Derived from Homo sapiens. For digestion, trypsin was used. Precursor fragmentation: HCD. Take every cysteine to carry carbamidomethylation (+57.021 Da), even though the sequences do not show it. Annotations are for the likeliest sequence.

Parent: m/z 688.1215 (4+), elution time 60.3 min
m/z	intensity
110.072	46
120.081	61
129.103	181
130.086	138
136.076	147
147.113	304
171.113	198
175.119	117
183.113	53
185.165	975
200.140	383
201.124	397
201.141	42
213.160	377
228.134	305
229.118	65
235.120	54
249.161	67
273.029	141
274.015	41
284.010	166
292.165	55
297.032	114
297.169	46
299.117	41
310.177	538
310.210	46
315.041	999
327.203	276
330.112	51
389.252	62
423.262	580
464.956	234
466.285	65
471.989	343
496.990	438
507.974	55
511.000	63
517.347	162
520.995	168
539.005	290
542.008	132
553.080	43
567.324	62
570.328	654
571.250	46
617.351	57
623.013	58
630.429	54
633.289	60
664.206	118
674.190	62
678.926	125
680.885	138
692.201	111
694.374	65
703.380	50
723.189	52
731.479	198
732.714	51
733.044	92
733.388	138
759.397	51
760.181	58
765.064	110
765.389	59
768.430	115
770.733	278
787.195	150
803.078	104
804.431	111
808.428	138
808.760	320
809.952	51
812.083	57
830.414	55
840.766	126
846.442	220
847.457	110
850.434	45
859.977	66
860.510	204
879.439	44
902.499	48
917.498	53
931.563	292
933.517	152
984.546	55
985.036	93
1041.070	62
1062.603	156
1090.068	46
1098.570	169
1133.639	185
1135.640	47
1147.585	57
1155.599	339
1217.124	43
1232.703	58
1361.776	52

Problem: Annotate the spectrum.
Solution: 175.12 y1 | 389.25 y3 | 517.35 y4 | 630.43 y5 | 731.48 y6 | 931.56 y8 | 466.29 y8 2+ | 1062.60 y9 | 1133.64 y10 | 567.32 y10 2+ | 1232.70 y11 | 680.89 y13 2+ | 859.98 y16 2+ | 933.52 y17 2+ | 1041.07 y19 2+ | 694.37 y19 3+ | 1098.57 y20 2+ | 732.71 y20 3+ | 1155.60 y21 2+ | 770.73 y21 3+ | 808.43 y22 3+ | 846.44 y23 3+ | 213.16 b2 | 327.20 b3 | 759.40 b14 2+ | 1090.07 y20-NH3 2+ | 310.18 b3-NH3 | 423.26 b4-NH3 | 765.39 b7-H2O | 185.17 a2 | 171.11 int(AV) | 200.14 int(IN-CO) | 228.13 int(IN) | 120.08 imm. F | 733.04 y20 3+ M+1 | 808.76 y22 3+ M+1

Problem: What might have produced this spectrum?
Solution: VINLNDNTFTEKGAVAMAETLKTLR
How sure: almost certain